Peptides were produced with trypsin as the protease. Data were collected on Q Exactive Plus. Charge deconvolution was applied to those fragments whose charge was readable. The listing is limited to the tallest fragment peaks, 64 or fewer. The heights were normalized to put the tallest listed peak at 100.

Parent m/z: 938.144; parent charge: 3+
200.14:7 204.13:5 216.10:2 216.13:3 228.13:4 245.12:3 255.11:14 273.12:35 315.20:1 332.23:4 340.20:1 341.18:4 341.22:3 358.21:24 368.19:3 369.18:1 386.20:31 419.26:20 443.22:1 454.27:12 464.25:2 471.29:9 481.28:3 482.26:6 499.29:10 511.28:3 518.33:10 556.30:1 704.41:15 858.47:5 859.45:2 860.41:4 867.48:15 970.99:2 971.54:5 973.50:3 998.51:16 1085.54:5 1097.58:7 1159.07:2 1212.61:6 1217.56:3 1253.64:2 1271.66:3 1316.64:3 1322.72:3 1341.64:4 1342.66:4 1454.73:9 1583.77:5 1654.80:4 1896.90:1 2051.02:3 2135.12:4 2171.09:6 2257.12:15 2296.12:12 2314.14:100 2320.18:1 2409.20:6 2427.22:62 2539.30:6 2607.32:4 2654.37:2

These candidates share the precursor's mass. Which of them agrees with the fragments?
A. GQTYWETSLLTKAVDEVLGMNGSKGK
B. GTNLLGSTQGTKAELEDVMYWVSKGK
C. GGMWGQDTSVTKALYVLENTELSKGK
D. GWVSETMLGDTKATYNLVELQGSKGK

Which one? B, GTNLLGSTQGTKAELEDVMYWVSKGK.

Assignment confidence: 99%
Peak annotations: internal KA 200.14, y2+ 204.13, internal TN 216.10, internal SK 216.13, internal NL 228.13, a3+ 245.12, b3-H2O+ 255.11, b3+ 273.12, y3-NH3+ 315.20, y3+ 332.23, internal NLL 341.22, a4+ 358.21, b4-H2O+ 368.19, b4-NH3+ 369.18, b4+ 386.20, y4+ 419.26, a5+ 471.29, b5-H2O+ 481.28, b5-NH3+ 482.26, b5+ 499.29, y5+ 518.33, b6+ 556.30, y6+ 704.41, y7+ 867.48, y17++ 970.99, y8+ 998.51, y19++ 1085.54, y9+ 1097.58, y10+ 1212.61, y11+ 1341.64, y12+ 1454.73, y13+ 1583.77, y14+ 1654.80, y18-H2O+ 2051.02, y20+ 2257.12, y21-H2O+ 2296.12, y21+ 2314.14, y22-H2O+ 2409.20, y22+ 2427.22, y24+ 2654.37